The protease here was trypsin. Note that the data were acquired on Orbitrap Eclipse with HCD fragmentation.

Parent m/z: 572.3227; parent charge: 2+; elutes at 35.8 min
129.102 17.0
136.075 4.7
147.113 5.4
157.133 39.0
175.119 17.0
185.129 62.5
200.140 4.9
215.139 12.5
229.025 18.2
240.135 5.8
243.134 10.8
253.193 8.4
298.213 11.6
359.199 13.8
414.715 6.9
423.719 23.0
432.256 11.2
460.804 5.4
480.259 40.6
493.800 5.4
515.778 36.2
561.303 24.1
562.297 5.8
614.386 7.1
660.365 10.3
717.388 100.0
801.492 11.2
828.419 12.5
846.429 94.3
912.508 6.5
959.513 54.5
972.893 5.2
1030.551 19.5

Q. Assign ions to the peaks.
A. 175.119: y(1), 432.256: y(3), 561.303: y(4), 660.365: y(5), 717.388: y(6), 359.199: y(6)^2, 846.429: y(7), 423.719: y(7)^2, 959.513: y(8), 480.259: y(8)^2, 1030.551: y(9), 515.778: y(9)^2, 185.129: b(2), 298.213: b(3), 828.419: y(7)-18, 414.715: y(7)-18^2, 157.133: a(2), 215.139: int. LE-28, 243.134: int. LE

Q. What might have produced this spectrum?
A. LALEGVEKER - 99%

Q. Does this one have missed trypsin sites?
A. After K8; 1 in total.

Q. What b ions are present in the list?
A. b2 and b3.

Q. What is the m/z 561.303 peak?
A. m/z 561.303 is identified as y(4), representing the last 4 residues (EKER), charge 1+.